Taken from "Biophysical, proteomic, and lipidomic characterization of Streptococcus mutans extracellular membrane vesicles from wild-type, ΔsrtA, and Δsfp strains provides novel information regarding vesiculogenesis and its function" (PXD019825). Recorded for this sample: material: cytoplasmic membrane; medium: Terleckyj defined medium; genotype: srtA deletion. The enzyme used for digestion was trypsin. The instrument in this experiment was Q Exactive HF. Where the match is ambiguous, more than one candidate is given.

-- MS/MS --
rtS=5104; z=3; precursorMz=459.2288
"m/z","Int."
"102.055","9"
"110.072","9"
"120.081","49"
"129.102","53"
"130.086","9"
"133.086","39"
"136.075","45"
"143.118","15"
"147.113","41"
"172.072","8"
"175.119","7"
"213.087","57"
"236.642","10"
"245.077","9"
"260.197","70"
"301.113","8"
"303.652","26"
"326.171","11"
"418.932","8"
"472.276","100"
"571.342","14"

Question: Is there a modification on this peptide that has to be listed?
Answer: No, none.

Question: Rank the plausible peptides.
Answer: GNEFDELVPDIK
Reliability: confident

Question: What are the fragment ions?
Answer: y1 at 147.11 | y2 at 260.20 | y4 at 472.28 | y4++ at 236.64 | y5 at 571.34 | b2 at 172.07 | b3 at 301.11 | y1-H2O at 129.10 | y1-NH3 at 130.09 | internal PD at 213.09 | internal DE at 245.08 | internal PDI at 326.17 | immonium E at 102.06 | immonium F at 120.08

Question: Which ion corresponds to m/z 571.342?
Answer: Ion y5 is the peak at m/z 571.342: the last 5 residues (VPDIK), charge 1+.